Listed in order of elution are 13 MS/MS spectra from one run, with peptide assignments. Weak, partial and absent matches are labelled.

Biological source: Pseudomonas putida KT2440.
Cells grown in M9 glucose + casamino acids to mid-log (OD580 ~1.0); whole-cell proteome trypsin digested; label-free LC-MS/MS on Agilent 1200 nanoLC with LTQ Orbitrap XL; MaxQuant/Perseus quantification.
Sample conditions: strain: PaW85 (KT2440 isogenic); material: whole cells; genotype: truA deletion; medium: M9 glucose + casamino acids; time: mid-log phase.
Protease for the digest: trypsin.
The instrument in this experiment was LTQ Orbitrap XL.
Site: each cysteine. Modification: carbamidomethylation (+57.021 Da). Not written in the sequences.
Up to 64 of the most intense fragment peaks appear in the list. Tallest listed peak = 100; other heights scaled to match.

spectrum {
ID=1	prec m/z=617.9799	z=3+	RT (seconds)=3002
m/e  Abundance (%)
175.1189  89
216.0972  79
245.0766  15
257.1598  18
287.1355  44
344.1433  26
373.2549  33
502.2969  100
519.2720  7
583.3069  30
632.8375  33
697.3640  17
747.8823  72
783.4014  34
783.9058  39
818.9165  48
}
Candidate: TNAATEVGAHGGPKDGTLR (90%)
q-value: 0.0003
Assignments: 175.1189 (y1), 519.2720 (y10++), 583.3069 (y12++), 632.8375 (y13++), 697.3640 (y14++), 747.8823 (y15++), 783.4014 (y16++), 818.9165 (y17++), 216.0972 (b2), 287.1355 (b3), 783.9058 (y16++ isotope)

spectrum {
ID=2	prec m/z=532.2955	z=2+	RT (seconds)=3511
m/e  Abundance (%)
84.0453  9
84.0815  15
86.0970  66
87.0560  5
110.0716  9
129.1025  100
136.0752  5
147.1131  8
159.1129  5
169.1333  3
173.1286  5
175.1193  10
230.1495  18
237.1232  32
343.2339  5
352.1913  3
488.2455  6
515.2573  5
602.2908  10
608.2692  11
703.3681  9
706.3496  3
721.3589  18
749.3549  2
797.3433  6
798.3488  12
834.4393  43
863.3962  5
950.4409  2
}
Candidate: TKLLSNMEK (80%)
Assignments: 147.1131 (y1), 608.2692 (y5), 721.3589 (y6), 834.4393 (y7), 230.1495 (b2), 343.2339 (b3), 129.1025 (y1-H2O), 84.0453 (imm(E-H2O)), 84.0815 (imm(K-NH3)), 86.0970 (imm(L/I)), 87.0560 (imm(N))

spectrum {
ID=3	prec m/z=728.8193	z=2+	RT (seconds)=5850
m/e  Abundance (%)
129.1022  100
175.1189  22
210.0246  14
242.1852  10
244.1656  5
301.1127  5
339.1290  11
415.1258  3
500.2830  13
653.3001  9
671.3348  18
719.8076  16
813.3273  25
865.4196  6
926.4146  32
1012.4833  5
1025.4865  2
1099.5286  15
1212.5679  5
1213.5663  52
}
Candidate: QGDMVLCGSNYGR (99%)
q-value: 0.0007
Assignments: 175.1189 (y1), 653.3001 (y6), 813.3273 (y7), 926.4146 (y8), 1025.4865 (y9), 301.1127 (b3), 415.1258 (b4-NH3), 719.8076 (precursor-H2O++)

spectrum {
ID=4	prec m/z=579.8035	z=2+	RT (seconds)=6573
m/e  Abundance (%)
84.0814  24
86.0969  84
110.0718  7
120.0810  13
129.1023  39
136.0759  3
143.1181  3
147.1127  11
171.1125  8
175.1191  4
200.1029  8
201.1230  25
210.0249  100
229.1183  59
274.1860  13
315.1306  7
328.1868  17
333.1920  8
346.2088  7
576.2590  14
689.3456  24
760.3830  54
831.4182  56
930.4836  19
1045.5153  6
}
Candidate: LDVAALDDAQK (99%)
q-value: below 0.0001
Assignments: 147.1127 (y1), 346.2088 (y3), 576.2590 (y5), 689.3456 (y6), 760.3830 (y7), 831.4182 (y8), 930.4836 (y9), 1045.5153 (y10), 229.1183 (b2), 328.1868 (b3), 129.1023 (y1-H2O), 201.1230 (a2), 143.1181 (int. VA-CO), 171.1125 (int. VA), 200.1029 (int. AQ), 315.1306 (int. DAQ), 84.0814 (imm(K-NH3)), 86.0969 (imm(L/I))

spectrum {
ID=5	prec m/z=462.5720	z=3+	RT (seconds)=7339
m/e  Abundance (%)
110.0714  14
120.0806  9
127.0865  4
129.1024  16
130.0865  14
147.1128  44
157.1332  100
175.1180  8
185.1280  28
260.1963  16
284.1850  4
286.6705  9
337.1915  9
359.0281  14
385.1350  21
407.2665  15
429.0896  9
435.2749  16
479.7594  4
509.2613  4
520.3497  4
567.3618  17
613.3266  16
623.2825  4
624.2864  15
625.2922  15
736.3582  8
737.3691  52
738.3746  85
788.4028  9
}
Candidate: QPAMAVDTHIFR (90%)
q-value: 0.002
Assignments: 175.1180 (y1), 435.2749 (y3), 286.6705 (y4++), 337.1915 (y5++), 788.4028 (y6), 479.7594 (y8++), 110.0714 (imm(H)), 120.0806 (imm(F))

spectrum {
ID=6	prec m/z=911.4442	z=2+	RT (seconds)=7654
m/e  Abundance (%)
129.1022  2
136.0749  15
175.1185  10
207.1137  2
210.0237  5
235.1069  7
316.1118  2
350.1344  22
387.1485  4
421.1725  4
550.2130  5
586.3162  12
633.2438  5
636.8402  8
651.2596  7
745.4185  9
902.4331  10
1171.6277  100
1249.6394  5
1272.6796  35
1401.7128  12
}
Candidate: YADAETPTEVAEELKR (90%)
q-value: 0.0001
Assignments: 175.1185 (y1), 745.4185 (y6), 1171.6277 (y10), 586.3162 (y10++), 1272.6796 (y11), 636.8402 (y11++), 1401.7128 (y12), 235.1069 (b2), 350.1344 (b3), 421.1725 (b4), 550.2130 (b5), 651.2596 (b6), 633.2438 (b6-H2O), 207.1137 (a2), 902.4331 (precursor-H2O++), 316.1118 (int. DAE), 387.1485 (int. ADAE), 136.0749 (imm(Y))

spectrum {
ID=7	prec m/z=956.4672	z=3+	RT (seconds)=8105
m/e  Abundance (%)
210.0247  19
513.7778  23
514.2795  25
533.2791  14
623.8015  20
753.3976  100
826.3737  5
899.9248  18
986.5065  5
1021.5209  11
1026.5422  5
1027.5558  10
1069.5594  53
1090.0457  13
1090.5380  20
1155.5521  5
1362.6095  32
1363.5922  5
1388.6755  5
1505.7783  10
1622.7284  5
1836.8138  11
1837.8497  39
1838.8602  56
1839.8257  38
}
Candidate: VTEDLMHAAQEHPPLEPVETPATAQR (60%)
Assignments: 1069.5594 (y10), 1505.7783 (y14), 753.3976 (y14++), 1021.5209 (y19++), 1090.0457 (y20++), 1155.5521 (y21++), 826.3737 (b7), 1362.6095 (b12), 899.9248 (b16++), 1090.5380 (y20++ isotope)

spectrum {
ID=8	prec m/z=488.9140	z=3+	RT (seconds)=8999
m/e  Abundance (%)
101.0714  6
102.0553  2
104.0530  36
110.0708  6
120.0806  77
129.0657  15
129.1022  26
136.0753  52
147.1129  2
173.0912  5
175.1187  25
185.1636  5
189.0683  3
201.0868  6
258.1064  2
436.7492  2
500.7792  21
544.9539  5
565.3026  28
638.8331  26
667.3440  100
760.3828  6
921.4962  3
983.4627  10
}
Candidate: MGFEQLAELRDR (99%)
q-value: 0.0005
Assignments: 175.1187 (y1), 436.7492 (y7++), 500.7792 (y8++), 565.3026 (y9++), 638.8331 (y10++), 667.3440 (y11++), 189.0683 (b2), 173.0912 (int. AE-CO), 201.0868 (int. AE), 258.1064 (int. EQ), 101.0714 (imm(Q)), 102.0553 (imm(E)), 104.0530 (imm(M)), 120.0806 (imm(F))

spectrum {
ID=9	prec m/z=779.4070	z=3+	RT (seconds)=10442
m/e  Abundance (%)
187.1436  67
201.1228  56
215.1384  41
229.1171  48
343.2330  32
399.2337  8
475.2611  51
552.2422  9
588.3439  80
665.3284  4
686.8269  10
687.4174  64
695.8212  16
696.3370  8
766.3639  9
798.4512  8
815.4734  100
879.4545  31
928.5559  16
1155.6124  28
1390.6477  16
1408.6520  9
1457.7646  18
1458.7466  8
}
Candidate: TLIEDGHIPDDTTIQVLTQAR (90%)
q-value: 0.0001
Assignments: 475.2611 (y4), 588.3439 (y5), 687.4174 (y6), 815.4734 (y7), 928.5559 (y8), 1457.7646 (y13), 215.1384 (b2), 766.3639 (b7), 879.4545 (b8), 1408.6520 (b13), 798.4512 (y7-NH3), 399.2337 (y7-H2O++), 1390.6477 (b13-H2O), 695.8212 (b13-H2O++), 187.1436 (a2)

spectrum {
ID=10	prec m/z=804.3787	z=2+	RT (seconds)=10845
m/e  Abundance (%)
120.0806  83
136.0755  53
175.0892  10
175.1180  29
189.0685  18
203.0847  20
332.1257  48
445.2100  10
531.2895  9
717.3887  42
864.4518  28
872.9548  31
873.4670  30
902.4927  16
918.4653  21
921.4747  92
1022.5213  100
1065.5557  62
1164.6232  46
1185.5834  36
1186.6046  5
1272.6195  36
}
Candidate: GMFSYTGFSVEQVR (99%)
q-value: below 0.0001
Assignments: 175.1180 (y1), 531.2895 (y4), 717.3887 (y6), 864.4518 (y7), 921.4747 (y8), 1022.5213 (y9), 1185.5834 (y10), 1272.6195 (y11), 189.0685 (b2), 120.0806 (imm(F)), 136.0755 (imm(Y))

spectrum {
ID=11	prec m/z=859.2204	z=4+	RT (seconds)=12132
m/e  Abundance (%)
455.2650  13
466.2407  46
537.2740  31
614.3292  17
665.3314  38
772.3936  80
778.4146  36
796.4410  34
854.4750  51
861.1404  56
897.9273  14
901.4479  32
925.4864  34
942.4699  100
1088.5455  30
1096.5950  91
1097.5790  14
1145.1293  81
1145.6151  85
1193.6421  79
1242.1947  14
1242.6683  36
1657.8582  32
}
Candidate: AQAALLGQTPPPPPPVIKPAATTQYFLQAGSFR (90%)
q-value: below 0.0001
Assignments: 466.2407 (y4), 537.2740 (y5), 665.3314 (y6), 778.4146 (y7), 925.4864 (y8), 1088.5455 (y9), 1657.8582 (y15), 1096.5950 (y20++), 1145.1293 (y21++), 1193.6421 (y22++), 1242.1947 (y23++), 455.2650 (b5), 854.4750 (b9), 1145.6151 (b12), 1242.6683 (b13), 772.3936 (y14-NH3++)

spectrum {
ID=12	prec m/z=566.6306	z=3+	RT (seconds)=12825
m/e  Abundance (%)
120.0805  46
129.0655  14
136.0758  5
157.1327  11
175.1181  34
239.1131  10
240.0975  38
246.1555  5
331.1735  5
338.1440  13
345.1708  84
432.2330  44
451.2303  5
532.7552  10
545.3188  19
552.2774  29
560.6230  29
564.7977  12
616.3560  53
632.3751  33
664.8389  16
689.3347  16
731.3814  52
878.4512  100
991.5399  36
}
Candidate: QQIAEHLFDALWAR (99%)
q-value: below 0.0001
Assignments: 175.1181 (y1), 246.1555 (y2), 432.2330 (y3), 545.3188 (y4), 616.3560 (y5), 731.3814 (y6), 878.4512 (y7), 991.5399 (y8), 564.7977 (y9++), 664.8389 (y11++), 239.1131 (b2-H2O), 240.0975 (b2-NH3), 552.2774 (b5-H2O), 689.3347 (b6-H2O), 345.1708 (b6-H2O++), 532.7552 (b9-H2O++), 560.6230 (precursor-H2O+++), 338.1440 (int. AEH), 451.2303 (int. IAEH), 120.0805 (imm(F))

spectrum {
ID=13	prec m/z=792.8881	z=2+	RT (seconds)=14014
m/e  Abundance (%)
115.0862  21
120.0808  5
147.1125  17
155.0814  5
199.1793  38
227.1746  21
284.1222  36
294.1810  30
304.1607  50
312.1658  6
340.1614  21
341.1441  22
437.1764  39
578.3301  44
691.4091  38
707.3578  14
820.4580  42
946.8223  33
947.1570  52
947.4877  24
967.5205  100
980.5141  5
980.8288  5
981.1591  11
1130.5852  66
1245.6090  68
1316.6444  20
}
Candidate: GGGPADYFELGNLFK (99%)
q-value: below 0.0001
Assignments: 147.1125 (y1), 294.1810 (y2), 578.3301 (y5), 691.4091 (y6), 820.4580 (y7), 967.5205 (y8), 1130.5852 (y9), 1245.6090 (y10), 1316.6444 (y11), 707.3578 (y12++), 340.1614 (b5), 437.1764 (b6-H2O), 312.1658 (a5), 155.0814 (int. GP), 284.1222 (int. PAD), 341.1441 (int. GPAD), 120.0808 (imm(F))